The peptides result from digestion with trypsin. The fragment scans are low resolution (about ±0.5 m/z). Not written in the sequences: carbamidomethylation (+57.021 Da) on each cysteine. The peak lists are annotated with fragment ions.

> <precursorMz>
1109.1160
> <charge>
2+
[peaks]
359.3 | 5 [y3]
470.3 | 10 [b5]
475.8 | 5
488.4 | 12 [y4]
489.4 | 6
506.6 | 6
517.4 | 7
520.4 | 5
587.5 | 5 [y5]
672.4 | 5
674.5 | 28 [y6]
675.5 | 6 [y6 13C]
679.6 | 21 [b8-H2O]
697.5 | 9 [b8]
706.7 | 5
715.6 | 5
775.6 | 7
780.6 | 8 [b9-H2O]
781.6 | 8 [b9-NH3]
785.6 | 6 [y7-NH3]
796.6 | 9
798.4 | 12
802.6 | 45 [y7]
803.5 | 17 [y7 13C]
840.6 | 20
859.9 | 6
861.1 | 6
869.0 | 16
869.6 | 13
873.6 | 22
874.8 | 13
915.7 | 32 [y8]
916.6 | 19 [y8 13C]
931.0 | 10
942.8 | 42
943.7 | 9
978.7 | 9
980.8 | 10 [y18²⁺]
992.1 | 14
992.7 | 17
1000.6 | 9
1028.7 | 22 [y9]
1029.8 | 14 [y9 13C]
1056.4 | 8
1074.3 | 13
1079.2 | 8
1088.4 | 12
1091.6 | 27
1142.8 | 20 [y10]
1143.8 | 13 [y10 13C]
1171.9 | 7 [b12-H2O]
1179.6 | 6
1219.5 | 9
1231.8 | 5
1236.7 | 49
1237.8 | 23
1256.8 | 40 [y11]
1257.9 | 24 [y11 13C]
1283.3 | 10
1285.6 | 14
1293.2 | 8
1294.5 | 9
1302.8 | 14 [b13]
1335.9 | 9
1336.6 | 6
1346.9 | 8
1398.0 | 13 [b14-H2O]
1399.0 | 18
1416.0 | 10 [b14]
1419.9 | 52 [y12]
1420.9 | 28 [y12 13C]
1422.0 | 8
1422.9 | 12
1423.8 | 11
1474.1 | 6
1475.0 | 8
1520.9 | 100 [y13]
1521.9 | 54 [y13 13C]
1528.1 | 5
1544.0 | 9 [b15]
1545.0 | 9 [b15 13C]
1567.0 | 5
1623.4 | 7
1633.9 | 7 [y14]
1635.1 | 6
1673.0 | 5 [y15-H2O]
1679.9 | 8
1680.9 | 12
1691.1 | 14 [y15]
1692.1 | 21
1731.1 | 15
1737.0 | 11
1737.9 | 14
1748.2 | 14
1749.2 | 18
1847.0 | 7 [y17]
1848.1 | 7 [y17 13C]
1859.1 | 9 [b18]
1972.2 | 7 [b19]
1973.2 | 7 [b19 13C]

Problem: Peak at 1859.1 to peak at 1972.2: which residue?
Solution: gap=113.1; residue=leucine or isoleucine (L/I); residue mass=113.1

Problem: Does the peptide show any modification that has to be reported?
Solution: Nope.

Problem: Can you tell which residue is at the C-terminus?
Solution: R = arginine.

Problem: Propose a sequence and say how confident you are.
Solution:
1) GTVIVGGITYNNLIQSVELAR	very strong